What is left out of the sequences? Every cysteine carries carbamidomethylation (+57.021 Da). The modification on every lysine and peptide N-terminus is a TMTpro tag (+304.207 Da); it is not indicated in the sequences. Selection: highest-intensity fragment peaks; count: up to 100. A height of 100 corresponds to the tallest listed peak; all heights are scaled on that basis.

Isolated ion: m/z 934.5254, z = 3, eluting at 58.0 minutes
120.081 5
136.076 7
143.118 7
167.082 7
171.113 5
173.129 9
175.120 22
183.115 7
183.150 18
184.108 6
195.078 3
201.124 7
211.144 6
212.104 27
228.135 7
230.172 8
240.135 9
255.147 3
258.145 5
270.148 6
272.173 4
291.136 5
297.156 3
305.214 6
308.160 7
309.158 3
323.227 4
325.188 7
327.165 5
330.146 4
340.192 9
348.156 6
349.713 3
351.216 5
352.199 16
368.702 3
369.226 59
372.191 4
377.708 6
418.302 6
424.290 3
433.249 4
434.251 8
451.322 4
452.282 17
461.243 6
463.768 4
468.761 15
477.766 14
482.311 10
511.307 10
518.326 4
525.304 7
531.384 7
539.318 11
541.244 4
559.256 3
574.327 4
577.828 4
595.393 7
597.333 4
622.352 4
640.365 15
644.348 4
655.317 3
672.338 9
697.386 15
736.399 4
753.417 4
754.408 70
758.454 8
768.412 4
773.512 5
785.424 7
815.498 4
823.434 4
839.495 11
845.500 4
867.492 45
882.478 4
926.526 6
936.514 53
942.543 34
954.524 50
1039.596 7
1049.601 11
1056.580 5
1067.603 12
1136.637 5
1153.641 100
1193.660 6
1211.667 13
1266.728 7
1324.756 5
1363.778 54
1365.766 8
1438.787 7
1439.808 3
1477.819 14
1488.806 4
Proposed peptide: FSTGGLSISGLNPLPNPSYLLPPR
Conf.: near certain
Close rivals: -
PTMs: only the fixed ones
Formula: C123[13C]7H206N30[15N]2O36
Monoisotopic mass: 2800.5448 Da
Share of listed intensity explained: 80%
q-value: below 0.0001
Protein's organism: Mus musculus
Neutral mass: 2800.554 Da
Order taken from the database: S9-G10
Ion assignments: 120.081 imm(F), 136.076 imm(Y), 143.118 internal GL-CO, 171.113 internal GL, 173.129 internal LS-CO, 175.120 y1, 183.115 internal LS-H2O, 183.150 internal PL-CO, 184.108 internal NP-CO, 201.124 internal LS, 211.144 internal PL, 212.104 internal NP, 228.135 internal LN, 240.135 internal GLS-H2O, 255.147 y2-NH3, 258.145 internal GLS, 272.173 y2, 305.214 whole tag, 309.158 internal PNP, 325.188 internal LNP, 330.146 internal PSY-H2O, 348.156 internal PSY, 351.216 y3-H2O, 352.199 y3-NH3, 369.226 y3, 372.191 internal SGLN, 424.290 a1, 452.282 b1, 461.243 internal PSYL, 482.311 y4, 539.318 b2, 559.256 internal PNPSY, 574.327 internal PSYLL, 595.393 y5, 622.352 b3-H2O, 640.365 b3, 672.338 internal PNPSYL, 697.386 b4, 736.399 b5-H2O, 754.408 b5, 758.454 y6, 839.495 a6, 845.500 y7, 867.492 b6, 926.526 a7, 936.514 b7-H2O, 942.543 y8, 954.524 b7, 1049.601 b8-H2O, 1056.580 y9, 1067.603 b8, 1136.637 b9-H2O, 1153.641 y10, 1193.660 b10-H2O, 1211.667 b10, 1266.728 y11, 1324.756 b11, 1363.778 y12, 1438.787 b12, 1477.819 y13

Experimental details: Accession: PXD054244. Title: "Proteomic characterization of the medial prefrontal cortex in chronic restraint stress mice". The sample was sourced from Mus musculus. The protease here was trypsin. Mass spectrometer: Orbitrap Fusion Lumos.